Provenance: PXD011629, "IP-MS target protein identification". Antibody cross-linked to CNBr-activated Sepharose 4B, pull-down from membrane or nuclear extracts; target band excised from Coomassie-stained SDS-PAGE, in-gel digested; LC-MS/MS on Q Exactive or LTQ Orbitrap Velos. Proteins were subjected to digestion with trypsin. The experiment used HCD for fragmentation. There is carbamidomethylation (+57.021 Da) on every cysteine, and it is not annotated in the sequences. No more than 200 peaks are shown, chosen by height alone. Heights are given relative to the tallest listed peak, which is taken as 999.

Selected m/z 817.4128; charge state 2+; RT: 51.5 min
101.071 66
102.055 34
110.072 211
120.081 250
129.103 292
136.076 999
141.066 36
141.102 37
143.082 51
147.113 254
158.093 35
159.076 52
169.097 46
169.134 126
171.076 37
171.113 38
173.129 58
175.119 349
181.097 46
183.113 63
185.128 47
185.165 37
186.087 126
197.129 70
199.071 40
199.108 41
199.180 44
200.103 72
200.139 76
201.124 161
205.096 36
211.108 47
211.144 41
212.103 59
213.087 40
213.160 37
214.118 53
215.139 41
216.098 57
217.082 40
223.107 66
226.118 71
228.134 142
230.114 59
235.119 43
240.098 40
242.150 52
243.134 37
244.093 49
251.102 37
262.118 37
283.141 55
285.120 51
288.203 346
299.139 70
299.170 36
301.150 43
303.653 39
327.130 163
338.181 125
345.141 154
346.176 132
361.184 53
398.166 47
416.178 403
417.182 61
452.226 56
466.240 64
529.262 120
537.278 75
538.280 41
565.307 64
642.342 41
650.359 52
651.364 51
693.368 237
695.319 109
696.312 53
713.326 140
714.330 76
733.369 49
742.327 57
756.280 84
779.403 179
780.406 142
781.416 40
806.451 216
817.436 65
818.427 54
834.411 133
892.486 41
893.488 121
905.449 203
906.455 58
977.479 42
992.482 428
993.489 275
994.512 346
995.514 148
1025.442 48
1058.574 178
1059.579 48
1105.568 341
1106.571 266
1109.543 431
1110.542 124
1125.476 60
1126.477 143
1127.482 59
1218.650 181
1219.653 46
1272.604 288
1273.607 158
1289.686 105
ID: DTQALLSATQAMDLR, firm, 99%
Source protein: Solute carrier family 26 member 6 (SLC26A6, Q9BXS9)
Protein's organism: Homo sapiens
Precursor neutral mass: 1632.811 Da
Residues whose order the peaks leave open: D1-T2, Q10-D13
Labelled peaks: 992.482 y9, 416.178 b4, 175.119 y1, 288.203 y2, 1105.568 y10, 993.489 y9 M+1, 1106.571 y10 M+1, 905.449 y8, 1218.650 y11, 327.130 b3-18, 345.141 b3, 834.411 y7, 529.262 b5, 1289.686 y12, 101.071 imm. Q, 417.182 b4 M+1, 906.455 y8 M+1, 283.141 internal-TQA-18, 733.369 y6, 398.166 b4-18, 1219.653 y11 M+1, 301.150 internal-TQA, 642.342 b6, 199.071 b2-18, 217.082 b2, 158.093 y1-17
Probable second peptide in the scan: LSYYDGMIQLNYR, 2+, precursor 818.40. Ions: 201.124 b2, 338.181 y2, 452.226 y3, 565.307 y4, 693.368 y5, 806.451 y6, 994.512 y8, 1109.543 y9, 1272.604 y10